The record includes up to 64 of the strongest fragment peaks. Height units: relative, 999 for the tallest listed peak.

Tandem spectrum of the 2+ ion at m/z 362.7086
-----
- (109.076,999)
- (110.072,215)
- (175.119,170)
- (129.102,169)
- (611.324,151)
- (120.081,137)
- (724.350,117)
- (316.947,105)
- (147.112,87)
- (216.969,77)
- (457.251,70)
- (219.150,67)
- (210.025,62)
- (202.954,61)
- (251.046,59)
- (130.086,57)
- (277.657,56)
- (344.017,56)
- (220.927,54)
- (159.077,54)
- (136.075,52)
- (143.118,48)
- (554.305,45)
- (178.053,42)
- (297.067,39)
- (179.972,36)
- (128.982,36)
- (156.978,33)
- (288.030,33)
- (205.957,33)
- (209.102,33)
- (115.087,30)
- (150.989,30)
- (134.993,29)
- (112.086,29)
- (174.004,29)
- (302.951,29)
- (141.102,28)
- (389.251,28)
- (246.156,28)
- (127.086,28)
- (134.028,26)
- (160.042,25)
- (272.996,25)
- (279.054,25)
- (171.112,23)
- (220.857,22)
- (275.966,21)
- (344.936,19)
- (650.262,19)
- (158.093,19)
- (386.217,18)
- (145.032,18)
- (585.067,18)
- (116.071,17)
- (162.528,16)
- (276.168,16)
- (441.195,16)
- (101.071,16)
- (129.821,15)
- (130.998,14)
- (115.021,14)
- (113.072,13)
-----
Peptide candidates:
1. IGPANPR, very likely
Formula: C31H53N11O9 | Calculated monoisotopic mass: 723.4028 Da | Precursor mass error: -0.2 ppm | Share of listed intensity explained: 16% | Observed mass: 723.403 Da | Stretches of unproven order: N5-P6
Peak assignments: 175.119: y1, 611.324: y6, 457.251: y4, 277.657: y5++, 143.118: a2, 554.305: y5, 112.086: immonium R-NH3, 171.112: b2, 158.093: y1-NH3, 386.217: y3

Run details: Digested with trypsin. Instrument = Orbitrap Fusion. Where isotope peaks gave a fragment's charge, it was converted to its singly charged m/z.